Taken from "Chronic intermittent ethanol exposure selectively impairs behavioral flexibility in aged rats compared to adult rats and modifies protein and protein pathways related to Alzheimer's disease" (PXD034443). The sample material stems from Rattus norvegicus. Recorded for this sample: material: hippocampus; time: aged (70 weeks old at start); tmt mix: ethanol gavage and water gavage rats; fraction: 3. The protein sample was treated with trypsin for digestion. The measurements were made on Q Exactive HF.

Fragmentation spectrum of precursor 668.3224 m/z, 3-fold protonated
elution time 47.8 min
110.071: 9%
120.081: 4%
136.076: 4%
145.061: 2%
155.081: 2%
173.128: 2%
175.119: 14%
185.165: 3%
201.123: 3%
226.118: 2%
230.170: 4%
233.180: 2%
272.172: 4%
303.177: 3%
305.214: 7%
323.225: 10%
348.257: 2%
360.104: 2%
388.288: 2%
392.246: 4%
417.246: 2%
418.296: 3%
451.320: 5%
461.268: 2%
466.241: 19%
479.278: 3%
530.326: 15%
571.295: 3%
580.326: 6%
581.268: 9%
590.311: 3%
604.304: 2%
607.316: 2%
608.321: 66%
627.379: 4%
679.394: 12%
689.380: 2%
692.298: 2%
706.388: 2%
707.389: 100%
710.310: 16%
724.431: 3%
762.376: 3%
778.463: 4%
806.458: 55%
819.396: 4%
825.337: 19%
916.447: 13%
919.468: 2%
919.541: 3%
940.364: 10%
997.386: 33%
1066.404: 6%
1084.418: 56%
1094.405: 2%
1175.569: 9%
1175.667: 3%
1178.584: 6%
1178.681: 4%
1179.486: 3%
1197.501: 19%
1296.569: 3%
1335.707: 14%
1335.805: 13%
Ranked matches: {"[TMTpro]-SSEVVLSGDDEDYQR": 0.99}
Molecular formula: C77[13C]7H132N20[15N]2O34
Calculated mass: 2001.9452 Da
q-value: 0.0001
Order not shown by the fragments: none
Annotated peaks:
175.12 y1
303.18 y2
466.24 y3
581.27 y4
710.31 y5
825.34 y6
940.36 y7
997.39 y8
1084.42 y9
1197.50 y10
1296.57 y11
392.25 b1
479.28 b2
608.32 b3
707.39 b4
806.46 b5
919.54 b6
692.30 y5-H2O
1066.40 y9-H2O
1179.49 y10-H2O
461.27 b2-H2O
590.31 b3-H2O
689.38 b4-H2O
580.33 a3
679.39 a4
778.46 a5
145.06 internal-SG
173.13 internal-LS-CO
201.12 internal-LS
360.10 internal-DDE
136.08 Imm-Y
305.21 intact tag